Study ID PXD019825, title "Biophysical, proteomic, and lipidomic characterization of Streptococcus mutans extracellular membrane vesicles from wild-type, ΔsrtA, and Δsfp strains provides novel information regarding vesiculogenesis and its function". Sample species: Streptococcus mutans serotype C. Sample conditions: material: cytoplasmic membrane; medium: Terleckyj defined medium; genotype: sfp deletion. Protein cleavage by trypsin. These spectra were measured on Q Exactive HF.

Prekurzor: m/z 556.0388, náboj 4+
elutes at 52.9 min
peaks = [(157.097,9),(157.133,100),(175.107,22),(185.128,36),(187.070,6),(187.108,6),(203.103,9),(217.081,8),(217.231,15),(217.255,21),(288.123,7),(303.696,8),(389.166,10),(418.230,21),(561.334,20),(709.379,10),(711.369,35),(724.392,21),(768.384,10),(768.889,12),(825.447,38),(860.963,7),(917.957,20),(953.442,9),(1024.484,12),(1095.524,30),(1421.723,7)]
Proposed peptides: {"AITTDALNPTKAAEDYKAAEK": "high, 90%"}
Calculated monoisotopic mass: 2220.1274 Da; Mass error: -0.6 ppm; Bonds covered: 9 of 20
Peak annotations: 157.13 [a2] | 175.11 [TT-CO internal] | 185.13 [b2] | 187.07 [DA internal] | 203.10 [TT internal] | 217.08 [TD internal] | 389.17 [TTDA internal] | 418.23 [y4] | 709.38 [y6] | 711.37 [y13++] | 768.38 [y14++] | 768.89 [y14++ isotope] | 917.96 [y17++] | 953.44 [y8] | 1024.48 [y9] | 1095.52 [y10] | 1421.72 [y13]